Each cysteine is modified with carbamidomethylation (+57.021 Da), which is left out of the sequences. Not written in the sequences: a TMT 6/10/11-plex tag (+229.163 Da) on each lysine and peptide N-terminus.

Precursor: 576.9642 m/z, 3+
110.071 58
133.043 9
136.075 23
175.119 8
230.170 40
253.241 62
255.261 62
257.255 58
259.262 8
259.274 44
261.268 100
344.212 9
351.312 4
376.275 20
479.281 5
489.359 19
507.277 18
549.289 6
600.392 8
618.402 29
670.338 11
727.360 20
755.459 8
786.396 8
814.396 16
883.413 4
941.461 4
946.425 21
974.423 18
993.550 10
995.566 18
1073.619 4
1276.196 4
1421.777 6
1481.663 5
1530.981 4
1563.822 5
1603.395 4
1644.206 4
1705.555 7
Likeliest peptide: NYYGSCHEIK [0.99]
Formula: C71[13C]8H119N17[15N]2O22S
Calculated monoisotopic mass: 1727.8707 Da
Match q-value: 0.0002
From protein: Uncharacterized protein (MGAL_10B059614, A0A8B6GGY4)
Position in protein: 50-59
Taxon: Mytilus galloprovincialis
Precursor neutral mass: 1727.871 Da
Identified fragments:
* 110.071 = H immonium
* 230.170 = cleaved tag
* 618.402 = y3
* 136.075 = Y immonium
* 946.425 = a6
* 376.275 = y1
* 727.360 = b4
* 489.359 = y2
* 974.423 = b6
* 507.277 = b2
* 814.396 = b5
* 670.338 = b3
* 344.212 = b1
* 133.043 = C(cam) immonium
* 755.459 = y4
* 786.396 = a5
* 600.392 = y3-18
* 479.281 = a2

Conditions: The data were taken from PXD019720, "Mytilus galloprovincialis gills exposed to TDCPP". The biological source of the sample is Mytilus galloprovincialis. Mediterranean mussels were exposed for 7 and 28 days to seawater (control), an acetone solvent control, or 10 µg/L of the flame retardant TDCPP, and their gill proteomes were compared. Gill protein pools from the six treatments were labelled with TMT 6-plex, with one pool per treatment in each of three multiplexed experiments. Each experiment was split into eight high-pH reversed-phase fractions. The digestion used trypsin. Spectrometer: LTQ Orbitrap Elite.